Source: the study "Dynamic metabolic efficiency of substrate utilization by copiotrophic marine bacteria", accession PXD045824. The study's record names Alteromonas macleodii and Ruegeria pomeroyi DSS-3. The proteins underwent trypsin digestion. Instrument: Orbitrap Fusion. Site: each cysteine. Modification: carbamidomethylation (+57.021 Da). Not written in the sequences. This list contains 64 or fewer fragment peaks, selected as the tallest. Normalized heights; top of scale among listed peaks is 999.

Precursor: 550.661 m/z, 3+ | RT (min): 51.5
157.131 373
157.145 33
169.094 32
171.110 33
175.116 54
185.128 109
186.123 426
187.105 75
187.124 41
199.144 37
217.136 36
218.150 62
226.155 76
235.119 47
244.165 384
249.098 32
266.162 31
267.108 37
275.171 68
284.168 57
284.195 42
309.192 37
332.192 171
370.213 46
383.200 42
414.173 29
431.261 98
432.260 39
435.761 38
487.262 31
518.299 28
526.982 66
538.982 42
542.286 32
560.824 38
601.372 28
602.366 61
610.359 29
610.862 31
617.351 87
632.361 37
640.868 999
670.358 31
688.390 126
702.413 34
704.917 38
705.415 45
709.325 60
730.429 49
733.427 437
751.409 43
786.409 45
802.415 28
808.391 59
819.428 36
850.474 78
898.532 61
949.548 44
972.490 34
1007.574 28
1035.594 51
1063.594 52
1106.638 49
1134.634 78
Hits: {"ALGKPERPVTAVVGGAK": 0.99}
Formula: C73H128N22O21
Explained intensity: 59%
Backbone bonds with an ion: 12 of 16
Residues whose order the peaks leave open: P5-R7, P8-V9, A16-K17
What each peak is:
  640.868 y13++
  733.427 y15++
  186.123 internal-GK
  157.131 a2
  332.192 y4
  185.128 b2
  431.261 y5
  226.155 internal-KP
  275.171 y3
  526.982 y16+++
  218.150 y2
  898.532 y10
  705.415 y14++ isotope
  383.200 internal-PER
  704.917 y14++
  560.824 b11++
  632.361 y13-NH3++
  199.144 internal-VV
  702.413 y8
  610.862 b12++ isotope
  610.359 b12++
  601.372 y7